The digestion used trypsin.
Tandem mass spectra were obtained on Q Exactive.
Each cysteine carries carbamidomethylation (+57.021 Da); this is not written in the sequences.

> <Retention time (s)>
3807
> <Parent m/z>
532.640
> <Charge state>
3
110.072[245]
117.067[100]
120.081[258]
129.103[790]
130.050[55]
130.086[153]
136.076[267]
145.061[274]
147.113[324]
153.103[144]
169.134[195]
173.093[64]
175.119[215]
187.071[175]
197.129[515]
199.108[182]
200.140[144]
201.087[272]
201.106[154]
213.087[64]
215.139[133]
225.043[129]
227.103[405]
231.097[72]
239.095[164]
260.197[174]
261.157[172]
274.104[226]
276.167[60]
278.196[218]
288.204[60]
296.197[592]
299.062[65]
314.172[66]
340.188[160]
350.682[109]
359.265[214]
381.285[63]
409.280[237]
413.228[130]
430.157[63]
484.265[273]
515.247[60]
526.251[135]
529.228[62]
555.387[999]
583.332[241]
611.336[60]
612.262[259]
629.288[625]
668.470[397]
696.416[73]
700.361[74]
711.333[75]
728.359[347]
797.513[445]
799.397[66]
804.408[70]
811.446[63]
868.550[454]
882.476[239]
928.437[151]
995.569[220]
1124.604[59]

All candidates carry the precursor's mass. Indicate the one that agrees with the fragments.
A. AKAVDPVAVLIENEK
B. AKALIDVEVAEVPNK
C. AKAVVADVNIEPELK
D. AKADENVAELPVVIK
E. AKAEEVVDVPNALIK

Final answer: D, AKADENVAELPVVIK. The b and y ion matches total 2 for A, 3 for B, 3 for C, 14 for D and 3 for E.

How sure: high
Assigned peaks:
| m/z | ion |
|---|---|
| 129.103 | y1-H2O |
| 130.086 | y1-NH3 |
| 147.113 | y1 |
| 200.140 | b2 |
| 260.197 | y2 |
| 278.196 | y5 2+ |
| 296.197 | internal-PVV |
| 314.172 | internal-AEL |
| 340.188 | internal-ELP |
| 359.265 | y3 |
| 409.280 | internal-LPVV |
| 430.157 | internal-ADEN |
| 515.247 | b5 |
| 555.387 | y5 |
| 612.262 | b6-NH3 |
| 629.288 | b6 |
| 668.470 | y6 |
| 700.361 | a7 |
| 711.333 | b7-NH3 |
| 728.359 | b7 |
| 797.513 | y7 |
| 799.397 | b8 |
| 868.550 | y8 |
| 928.437 | b9 |